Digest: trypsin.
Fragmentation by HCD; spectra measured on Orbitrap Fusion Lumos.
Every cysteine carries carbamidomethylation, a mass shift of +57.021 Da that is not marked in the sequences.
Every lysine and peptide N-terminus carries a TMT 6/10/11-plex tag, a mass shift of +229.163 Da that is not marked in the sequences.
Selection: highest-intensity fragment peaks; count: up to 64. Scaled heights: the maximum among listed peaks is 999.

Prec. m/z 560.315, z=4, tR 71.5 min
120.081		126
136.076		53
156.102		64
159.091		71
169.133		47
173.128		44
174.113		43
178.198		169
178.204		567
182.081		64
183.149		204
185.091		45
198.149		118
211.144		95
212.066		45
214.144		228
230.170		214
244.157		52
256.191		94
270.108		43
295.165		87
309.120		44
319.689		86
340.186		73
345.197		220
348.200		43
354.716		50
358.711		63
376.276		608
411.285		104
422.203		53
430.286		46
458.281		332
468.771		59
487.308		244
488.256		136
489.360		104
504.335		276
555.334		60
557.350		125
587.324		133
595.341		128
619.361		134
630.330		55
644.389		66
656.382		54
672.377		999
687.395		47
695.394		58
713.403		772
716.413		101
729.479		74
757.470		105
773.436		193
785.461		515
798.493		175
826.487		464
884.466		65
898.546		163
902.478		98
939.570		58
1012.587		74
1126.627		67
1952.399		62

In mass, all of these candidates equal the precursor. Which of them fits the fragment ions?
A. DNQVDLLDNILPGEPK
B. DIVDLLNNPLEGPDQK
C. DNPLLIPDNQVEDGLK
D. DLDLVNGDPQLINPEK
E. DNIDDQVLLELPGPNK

B (DIVDLLNNPLEGPDQK). For the b and y ions, the match counts are 3 for A, 15 for B, 3 for C, 6 for D and 3 for E.

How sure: confident
Fragment assignments: internal PL-CO (183.15), internal PL (211.14), whole tag (230.17), y(2)-NH3++ (244.16), internal GPD (270.11), internal PLE (340.19), b(1) (345.20), y(4)++ (358.71), y(1) (376.28), a(2) (430.29), b(2) (458.28), y(2)-NH3 (487.31), y(2) (504.34), b(3) (557.35), y(3) (619.36), b(4) (672.38), y(4) (716.41), a(5) (757.47), y(5) (773.44), b(5) (785.46), y(6)-H2O (884.47), b(6) (898.55), y(6) (902.48), b(7) (1012.59), b(8) (1126.63)